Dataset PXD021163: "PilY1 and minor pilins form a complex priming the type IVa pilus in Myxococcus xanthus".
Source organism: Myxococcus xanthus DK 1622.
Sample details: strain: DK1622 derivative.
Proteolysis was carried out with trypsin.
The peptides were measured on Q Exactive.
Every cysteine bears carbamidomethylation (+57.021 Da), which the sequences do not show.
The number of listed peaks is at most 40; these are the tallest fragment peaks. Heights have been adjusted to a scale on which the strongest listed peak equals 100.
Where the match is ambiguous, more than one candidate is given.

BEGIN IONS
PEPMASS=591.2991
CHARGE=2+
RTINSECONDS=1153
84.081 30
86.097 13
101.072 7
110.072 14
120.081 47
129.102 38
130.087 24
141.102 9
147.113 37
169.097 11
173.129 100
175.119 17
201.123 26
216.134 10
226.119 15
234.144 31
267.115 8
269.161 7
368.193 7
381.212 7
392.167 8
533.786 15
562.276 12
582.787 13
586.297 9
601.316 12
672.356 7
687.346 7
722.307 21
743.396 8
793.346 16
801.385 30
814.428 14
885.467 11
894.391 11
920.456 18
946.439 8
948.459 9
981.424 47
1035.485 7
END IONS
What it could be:
#1 DRSNLTNFSK	99%
Mods: none; Molecular formula: C49H80N16O18; Calculated mass: 1180.5836 Da; Matched intensity: 47%; Bond coverage: 6 of 9; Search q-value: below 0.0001; Precursor neutral mass: 1180.584 Da
Peaks accounted for: 84.081 = Imm-K-NH3 | 86.097 = Imm-L/I | 120.081 = Imm-F | 129.102 = y1-H2O+ | 130.087 = y1-NH3+ | 147.113 = y1+ | 216.134 = y2-H2O+ | 234.144 = y2+ | 381.212 = y3+ | 533.786 = y9++ | 582.787 = prec-NH3++ | 586.297 = b5+ | 687.346 = b6+ | 801.385 = b7+ | 920.456 = a8+ | 948.459 = b8+ | 1035.485 = b9+